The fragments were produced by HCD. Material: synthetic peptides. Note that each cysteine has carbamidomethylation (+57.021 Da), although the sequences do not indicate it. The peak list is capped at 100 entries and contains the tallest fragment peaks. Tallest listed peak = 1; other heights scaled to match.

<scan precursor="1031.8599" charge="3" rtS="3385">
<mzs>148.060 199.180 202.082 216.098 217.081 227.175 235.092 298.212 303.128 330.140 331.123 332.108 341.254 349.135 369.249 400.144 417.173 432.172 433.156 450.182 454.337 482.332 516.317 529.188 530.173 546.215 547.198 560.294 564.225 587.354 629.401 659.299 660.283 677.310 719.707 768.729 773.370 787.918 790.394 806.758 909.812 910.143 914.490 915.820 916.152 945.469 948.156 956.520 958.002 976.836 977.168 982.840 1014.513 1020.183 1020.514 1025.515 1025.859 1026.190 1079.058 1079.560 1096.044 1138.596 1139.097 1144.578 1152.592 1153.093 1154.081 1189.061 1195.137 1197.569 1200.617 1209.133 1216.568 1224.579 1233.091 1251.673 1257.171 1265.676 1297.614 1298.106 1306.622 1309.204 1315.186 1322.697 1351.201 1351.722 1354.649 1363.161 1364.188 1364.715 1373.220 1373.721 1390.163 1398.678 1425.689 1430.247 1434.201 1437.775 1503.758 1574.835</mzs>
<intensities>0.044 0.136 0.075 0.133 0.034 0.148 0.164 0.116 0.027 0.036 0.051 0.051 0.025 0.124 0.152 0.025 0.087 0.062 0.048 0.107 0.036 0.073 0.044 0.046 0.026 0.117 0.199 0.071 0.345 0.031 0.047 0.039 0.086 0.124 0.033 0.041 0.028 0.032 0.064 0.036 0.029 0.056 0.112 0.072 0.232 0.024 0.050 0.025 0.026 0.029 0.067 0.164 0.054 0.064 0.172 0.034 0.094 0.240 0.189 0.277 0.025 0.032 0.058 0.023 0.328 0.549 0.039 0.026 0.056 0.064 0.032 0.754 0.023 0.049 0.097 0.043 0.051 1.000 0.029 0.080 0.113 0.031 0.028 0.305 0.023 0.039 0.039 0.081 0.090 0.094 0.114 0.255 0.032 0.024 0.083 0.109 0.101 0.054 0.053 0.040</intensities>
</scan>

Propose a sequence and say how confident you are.
ILAALFASAIHDVDHPGVSNQFLINTNSE
Assignment confidence: almost certain

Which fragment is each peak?
148.060 -> y(1); 199.180 -> a(2); 202.082 -> int(SN); 216.098 -> int(NT); 217.081 -> y(2)-H2O; 227.175 -> b(2); 235.092 -> y(2); 298.212 -> b(3); 303.128 -> int(TNS); 330.140 -> int(SNQ); 331.123 -> y(3)-H2O; 332.108 -> y(3)-NH3; 341.254 -> a(4); 349.135 -> y(3); 369.249 -> b(4); 417.173 -> int(NTNS); 432.172 -> y(4)-H2O; 433.156 -> y(4)-NH3; 450.182 -> y(4); 454.337 -> a(5); 482.332 -> b(5); 546.215 -> y(5)-H2O; 547.198 -> y(5)-NH3; 564.225 -> y(5); 629.401 -> b(6); 659.299 -> y(6)-H2O; 660.283 -> y(6)-NH3; 677.310 -> y(6); 773.370 -> y(7)-NH3; 787.918 -> b(15)(2+); 790.394 -> y(7); 914.490 -> b(18)(2+); 958.002 -> b(19)(2+); 1025.859 -> prec-H2O(3+); 1026.190 -> prec-NH3(3+); 1079.058 -> b(21)(2+); 1079.560 -> b(21)(2+)+i; 1152.592 -> b(22)(2+); 1153.093 -> b(22)(2+)+i; 1189.061 -> y(22)-NH3(2+); 1197.569 -> y(22)(2+); 1200.617 -> b(23)-NH3(2+); 1209.133 -> b(23)(2+); 1224.579 -> y(23)-NH3(2+); 1233.091 -> y(23)(2+); 1257.171 -> b(24)-NH3(2+); 1265.676 -> b(24)(2+); 1297.614 -> y(24)-H2O(2+); 1298.106 -> y(24)-NH3(2+); 1306.622 -> y(24)(2+); 1322.697 -> b(25)(2+); 1354.649 -> y(25)-NH3(2+); 1363.161 -> y(25)(2+); 1364.715 -> b(26)-NH3(2+); 1373.220 -> b(26)(2+); 1373.721 -> b(26)(2+)+i; 1390.163 -> y(26)-NH3(2+); 1398.678 -> y(26)(2+); 1425.689 -> y(27)-NH3(2+); 1430.247 -> b(27)(2+); 1434.201 -> y(27)(2+); 1437.775 -> b(14); 1574.835 -> b(15)

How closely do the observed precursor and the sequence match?
Calculation gives m/z 1031.8595, hence an error of +0.4 ppm.

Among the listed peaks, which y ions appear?
y1, y2, y3, y4, y5, y6, y7, y22, y23, y24, y25, y26 and y27.

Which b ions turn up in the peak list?
b2, b3, b4, b5, b6, b14, b15, b18, b19, b21, b22, b23, b24, b25, b26 and b27.